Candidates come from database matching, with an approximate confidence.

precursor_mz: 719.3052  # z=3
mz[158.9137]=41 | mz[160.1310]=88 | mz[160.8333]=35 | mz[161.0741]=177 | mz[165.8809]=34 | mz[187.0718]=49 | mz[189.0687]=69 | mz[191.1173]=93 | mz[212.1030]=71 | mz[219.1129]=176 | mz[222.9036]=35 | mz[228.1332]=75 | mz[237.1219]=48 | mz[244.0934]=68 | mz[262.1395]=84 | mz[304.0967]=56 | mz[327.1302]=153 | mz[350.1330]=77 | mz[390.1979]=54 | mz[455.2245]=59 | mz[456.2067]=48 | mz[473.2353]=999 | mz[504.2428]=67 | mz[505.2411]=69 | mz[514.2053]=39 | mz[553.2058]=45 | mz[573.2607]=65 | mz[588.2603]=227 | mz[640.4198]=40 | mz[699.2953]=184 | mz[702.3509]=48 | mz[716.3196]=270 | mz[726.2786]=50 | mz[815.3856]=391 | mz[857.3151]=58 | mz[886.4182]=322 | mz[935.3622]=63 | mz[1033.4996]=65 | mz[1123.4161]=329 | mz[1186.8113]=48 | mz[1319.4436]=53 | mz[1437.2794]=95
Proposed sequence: GMDSC[Carbamidomethyl]KGDSGGAFAVQDPNDK [fairly high, 90%]
Modifications: carbamidomethylation on C5
Elemental formula: C86H134N26O35S2
Calculated monoisotopic mass: 2154.8946 Da
Bonds covered: 9 of 20
Order taken from the database: G1-M2, S4-A12, P18-N19, D20-K21
Marked peaks: 161.0741 a2 | 189.0687 b2 | 191.1173 int AF-CO | 212.1030 int PN | 219.1129 int AF | 228.1332 int VQ | 237.1219 y4^2 | 244.0934 int QD | 262.1395 y2 | 304.0967 b3 | 327.1302 int DPN | 455.2245 y4-H2O | 456.2067 y4-NH3 | 473.2353 y4 | 553.2058 b12-H2O^2 | 588.2603 y5 | 699.2953 y6-NH3 | 716.3196 y6 | 815.3856 y7 | 886.4182 y8 | 1033.4996 y9 | 1123.4161 b12

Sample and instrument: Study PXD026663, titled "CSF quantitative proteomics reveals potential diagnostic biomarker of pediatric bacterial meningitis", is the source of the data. The sample was sourced from Homo sapiens. Conditions of this sample: material: cerebrospinal fluid. Proteins were cut into peptides with trypsin. Data acquired on Q Exactive. These are deconvoluted peaks, so an ion of higher charge, the precursor included, can appear at its 1+ m/z.